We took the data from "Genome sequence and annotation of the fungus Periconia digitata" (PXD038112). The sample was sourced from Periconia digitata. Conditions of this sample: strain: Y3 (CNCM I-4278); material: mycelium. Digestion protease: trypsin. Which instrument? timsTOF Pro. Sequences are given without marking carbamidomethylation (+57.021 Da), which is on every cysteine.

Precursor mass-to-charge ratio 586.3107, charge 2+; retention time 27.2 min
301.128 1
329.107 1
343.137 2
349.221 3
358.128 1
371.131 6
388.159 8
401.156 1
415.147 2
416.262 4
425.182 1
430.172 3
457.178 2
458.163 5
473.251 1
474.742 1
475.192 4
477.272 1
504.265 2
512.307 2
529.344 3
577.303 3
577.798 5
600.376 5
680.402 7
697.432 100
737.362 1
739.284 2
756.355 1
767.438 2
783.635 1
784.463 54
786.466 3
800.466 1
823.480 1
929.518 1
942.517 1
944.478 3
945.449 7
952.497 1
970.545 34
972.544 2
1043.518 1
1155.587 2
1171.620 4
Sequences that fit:
1. SNWSPALQIR - 0.99
Mods: none; Calculated mass: 1170.6146 Da; Precursor mass error: -6.6 ppm; Intensity explained: 85%; Backbone bonds with an ion: 6 of 9; Species: Periconia digitata; Neutral mass: 1170.607 Da; Residues the ladder does not order: S1-N2, Q8-R10
Labelled peaks: internal NW at 301.13; y6++ at 349.22; b3-NH3 at 371.13; b3 at 388.16; y3 at 416.26; b4-H2O at 457.18; b4-NH3 at 458.16; b4 at 475.19; y4 at 529.34; parent-H2O++ at 577.30; parent-NH3++ at 577.80; y5 at 600.38; y6-NH3 at 680.40; y6 at 697.43; b7 at 756.36; y7-NH3 at 767.44; y7 at 784.46; y8 at 970.55; parent at 1171.62